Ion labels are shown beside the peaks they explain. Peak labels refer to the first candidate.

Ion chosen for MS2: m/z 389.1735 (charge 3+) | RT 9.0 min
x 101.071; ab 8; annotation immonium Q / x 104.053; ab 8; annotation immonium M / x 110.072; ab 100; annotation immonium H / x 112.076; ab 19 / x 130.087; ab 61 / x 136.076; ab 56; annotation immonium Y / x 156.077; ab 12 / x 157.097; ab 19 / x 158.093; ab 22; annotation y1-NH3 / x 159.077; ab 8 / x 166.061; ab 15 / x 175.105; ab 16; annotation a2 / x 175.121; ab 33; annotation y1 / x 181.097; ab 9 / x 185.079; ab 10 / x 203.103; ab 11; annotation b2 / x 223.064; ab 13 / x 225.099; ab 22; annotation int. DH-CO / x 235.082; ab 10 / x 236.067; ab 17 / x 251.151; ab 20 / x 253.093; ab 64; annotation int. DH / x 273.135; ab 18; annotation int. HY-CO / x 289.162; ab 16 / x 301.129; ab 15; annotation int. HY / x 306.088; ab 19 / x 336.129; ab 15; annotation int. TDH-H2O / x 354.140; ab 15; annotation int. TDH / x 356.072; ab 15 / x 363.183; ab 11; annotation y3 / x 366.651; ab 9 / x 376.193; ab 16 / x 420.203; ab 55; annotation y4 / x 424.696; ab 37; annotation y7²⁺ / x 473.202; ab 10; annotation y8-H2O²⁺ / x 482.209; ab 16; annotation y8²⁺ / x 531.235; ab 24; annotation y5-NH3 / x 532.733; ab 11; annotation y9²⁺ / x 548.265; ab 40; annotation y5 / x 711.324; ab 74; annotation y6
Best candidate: TTDHYQGGMR (firm)
Molecular formula: C47H72N16O17S | Calculated mass: 1164.4982 Da | Matched intensity: 70% | Cleavages seen: 8 of 9 | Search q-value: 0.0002 | Neutral mass: 1164.499 Da | Order not shown by the fragments: G8-M9

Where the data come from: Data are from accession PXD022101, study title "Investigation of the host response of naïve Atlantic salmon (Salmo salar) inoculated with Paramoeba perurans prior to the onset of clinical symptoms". The sample was taken from Salmo salar. Conditions of this sample: material: blood serum. Digestion protease: trypsin. Mass spectrometer Q Exactive, fragmentation HCD.